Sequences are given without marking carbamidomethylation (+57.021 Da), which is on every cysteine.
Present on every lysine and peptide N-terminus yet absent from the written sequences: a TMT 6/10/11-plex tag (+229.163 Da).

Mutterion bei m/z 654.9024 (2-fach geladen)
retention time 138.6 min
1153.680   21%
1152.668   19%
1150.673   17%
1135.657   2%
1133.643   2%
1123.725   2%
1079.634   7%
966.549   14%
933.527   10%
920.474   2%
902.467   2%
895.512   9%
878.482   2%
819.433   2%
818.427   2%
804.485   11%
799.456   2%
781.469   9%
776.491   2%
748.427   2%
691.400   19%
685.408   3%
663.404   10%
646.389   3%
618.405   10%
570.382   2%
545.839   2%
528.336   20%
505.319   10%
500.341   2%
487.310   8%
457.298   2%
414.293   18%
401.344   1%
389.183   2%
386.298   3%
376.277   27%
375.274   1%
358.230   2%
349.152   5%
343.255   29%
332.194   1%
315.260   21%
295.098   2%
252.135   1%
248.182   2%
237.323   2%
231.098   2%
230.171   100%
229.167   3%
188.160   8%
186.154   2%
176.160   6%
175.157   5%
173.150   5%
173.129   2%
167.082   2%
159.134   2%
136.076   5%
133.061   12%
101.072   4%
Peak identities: 376.28 y1 +K | 505.32 y2 +E | 618.41 y3 +L | 781.47 y4 +Y | 895.51 y5 +N | 966.55 y6 +A | 343.26 b1 +L | 414.29 b2 +A | 528.34 b3 +N | 691.40 b4 +Y | 804.49 b5 +L | 933.53 b6 +E | 487.31 y2-H2O | 878.48 y5-NH3 | 315.26 a1 | 386.30 a2 | 500.34 a3 | 663.40 a4 | 776.49 a5 | 646.39 parent-NH3++ | 349.15 ANY internal | 136.08 imm(Y) | 230.17 cleaved tag
Candidates:
#1 LANYLEK (confident)
Molecular formula: C55[13C]8H103N11[15N]2O16; Calculated monoisotopic mass: 1307.7855 Da; Precursor error: +3.6 ppm; Explained intensity: 69%; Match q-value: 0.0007; Observed mass: 1307.790 Da; Order not fixed by the main ion series: none

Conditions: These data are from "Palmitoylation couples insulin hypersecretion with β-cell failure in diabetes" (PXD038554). Sample origin: Mus musculus. Sample conditions: material: pancreatic islets; extract: acyl-RAC palmitoylated protein enrichment. Cleaved with trypsin. Which instrument? Q Exactive HF.